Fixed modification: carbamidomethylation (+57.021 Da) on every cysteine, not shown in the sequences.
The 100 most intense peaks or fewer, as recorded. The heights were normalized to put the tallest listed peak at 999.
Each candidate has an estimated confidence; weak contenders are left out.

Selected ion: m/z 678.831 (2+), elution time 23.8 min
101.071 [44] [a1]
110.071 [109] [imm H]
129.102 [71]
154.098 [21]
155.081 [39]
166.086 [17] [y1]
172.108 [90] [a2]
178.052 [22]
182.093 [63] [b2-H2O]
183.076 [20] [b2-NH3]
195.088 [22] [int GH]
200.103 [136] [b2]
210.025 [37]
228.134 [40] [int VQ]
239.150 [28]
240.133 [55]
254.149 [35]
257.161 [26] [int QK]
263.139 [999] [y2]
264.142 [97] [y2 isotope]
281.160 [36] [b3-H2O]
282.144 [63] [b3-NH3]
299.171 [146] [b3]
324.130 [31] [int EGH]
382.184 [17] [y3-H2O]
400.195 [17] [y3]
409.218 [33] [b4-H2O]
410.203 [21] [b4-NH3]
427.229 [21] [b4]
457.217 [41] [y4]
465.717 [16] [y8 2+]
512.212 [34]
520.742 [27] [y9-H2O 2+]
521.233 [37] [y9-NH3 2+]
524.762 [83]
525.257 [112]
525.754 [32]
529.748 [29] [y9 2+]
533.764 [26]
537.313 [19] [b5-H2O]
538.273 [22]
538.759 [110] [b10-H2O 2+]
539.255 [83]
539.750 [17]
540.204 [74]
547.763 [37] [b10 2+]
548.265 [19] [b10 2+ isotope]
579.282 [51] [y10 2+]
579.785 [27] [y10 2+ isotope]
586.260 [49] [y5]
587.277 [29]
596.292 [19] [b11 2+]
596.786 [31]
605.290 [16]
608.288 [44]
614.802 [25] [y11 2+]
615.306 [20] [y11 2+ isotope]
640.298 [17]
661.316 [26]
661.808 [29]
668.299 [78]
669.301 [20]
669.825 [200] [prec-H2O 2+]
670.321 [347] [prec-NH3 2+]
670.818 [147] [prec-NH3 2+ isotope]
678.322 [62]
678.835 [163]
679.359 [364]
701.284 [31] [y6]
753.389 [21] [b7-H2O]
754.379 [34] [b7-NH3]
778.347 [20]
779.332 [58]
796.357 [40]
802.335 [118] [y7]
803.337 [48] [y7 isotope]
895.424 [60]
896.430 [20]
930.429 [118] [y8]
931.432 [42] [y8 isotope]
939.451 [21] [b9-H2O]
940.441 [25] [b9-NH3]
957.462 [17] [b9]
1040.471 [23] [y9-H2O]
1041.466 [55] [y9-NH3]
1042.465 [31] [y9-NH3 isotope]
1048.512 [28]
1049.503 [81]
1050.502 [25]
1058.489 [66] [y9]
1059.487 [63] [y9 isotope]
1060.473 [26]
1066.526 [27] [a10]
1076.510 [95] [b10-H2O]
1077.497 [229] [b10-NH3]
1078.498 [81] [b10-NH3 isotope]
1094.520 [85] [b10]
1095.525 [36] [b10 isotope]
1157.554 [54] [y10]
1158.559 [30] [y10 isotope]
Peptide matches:
* QAVQKTDEGHPF (0.95)
Mods: none
Formula: C59H89N17O20
Calculated mass: 1355.6470 Da
Intensity explained: 69%
Bond coverage: 11 of 11
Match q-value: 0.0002
Organism: Homo sapiens
Residues whose order the peaks leave open: none

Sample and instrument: The sample originates from Homo sapiens. Conditions of this sample: material: prefrontal cortex, sarkosyl-insoluble filament extract; clinical group: FTLD-TDP type C; extract: sarkosyl-insoluble, chymotrypsin digest; fraction: 1. Proteins were proteolysed with chymotrypsin. MS/MS on Q Exactive Plus, fragmentation by HCD.